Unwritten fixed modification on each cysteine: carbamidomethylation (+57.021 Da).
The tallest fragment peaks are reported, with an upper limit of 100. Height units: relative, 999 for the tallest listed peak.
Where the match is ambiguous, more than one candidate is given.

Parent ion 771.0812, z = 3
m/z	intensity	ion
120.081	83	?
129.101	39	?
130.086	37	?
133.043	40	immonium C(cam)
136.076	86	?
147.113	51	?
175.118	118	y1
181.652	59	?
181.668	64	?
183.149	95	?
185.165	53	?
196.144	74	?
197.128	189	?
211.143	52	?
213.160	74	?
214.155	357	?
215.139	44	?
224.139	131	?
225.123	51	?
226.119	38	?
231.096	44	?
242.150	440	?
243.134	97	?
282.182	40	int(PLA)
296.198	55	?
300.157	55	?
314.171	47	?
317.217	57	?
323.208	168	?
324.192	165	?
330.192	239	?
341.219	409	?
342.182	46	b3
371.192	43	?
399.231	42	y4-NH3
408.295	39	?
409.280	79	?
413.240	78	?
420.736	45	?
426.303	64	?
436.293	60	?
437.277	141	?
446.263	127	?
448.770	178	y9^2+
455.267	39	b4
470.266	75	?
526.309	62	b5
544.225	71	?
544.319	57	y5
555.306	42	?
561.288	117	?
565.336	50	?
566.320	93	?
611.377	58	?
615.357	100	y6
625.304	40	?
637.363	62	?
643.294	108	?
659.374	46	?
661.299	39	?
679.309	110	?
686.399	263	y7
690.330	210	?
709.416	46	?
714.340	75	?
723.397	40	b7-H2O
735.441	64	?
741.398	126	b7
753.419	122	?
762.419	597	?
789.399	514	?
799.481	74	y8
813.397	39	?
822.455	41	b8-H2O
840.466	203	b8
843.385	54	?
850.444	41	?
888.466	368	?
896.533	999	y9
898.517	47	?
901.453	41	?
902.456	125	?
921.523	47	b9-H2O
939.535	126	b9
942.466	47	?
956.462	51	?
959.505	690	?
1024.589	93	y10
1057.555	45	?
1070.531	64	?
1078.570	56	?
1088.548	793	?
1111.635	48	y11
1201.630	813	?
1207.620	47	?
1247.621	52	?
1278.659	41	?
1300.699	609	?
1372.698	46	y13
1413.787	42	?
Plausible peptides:
* MPILATNVVCTSQPLAAQAGLR (99%)
Mods: only the fixed ones; Elemental formula: C99H171N29O30S2; Precursor error: +1.3 ppm; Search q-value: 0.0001; From protein: Glutathione hydrolase proenzyme (ggtA, I6X9S5); Residues: 1-22; Protein's organism: Mycobacterium tuberculosis; Measured neutral mass: 2310.222 Da
Another precursor seems to contribute: QLVIEAVVEDEAVK, charge 2, m/z 771.43; its peaks: 147.113 is y1 | 242.150 is b2 | 317.217 is y3 | 341.219 is b3 | 446.263 is y4 | 561.288 is y5 | 690.330 is y6 | 789.399 is y7 | 888.466 is y8 | 959.505 is y9 | 1088.548 is y10 | 1201.630 is y11 | 1300.699 is y12 | 1413.787 is y13

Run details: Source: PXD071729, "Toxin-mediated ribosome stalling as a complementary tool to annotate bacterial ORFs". Organism: Mycobacterium tuberculosis H37Rv. Peptides were produced with trypsin as the protease. The spectra were recorded on Orbitrap Eclipse.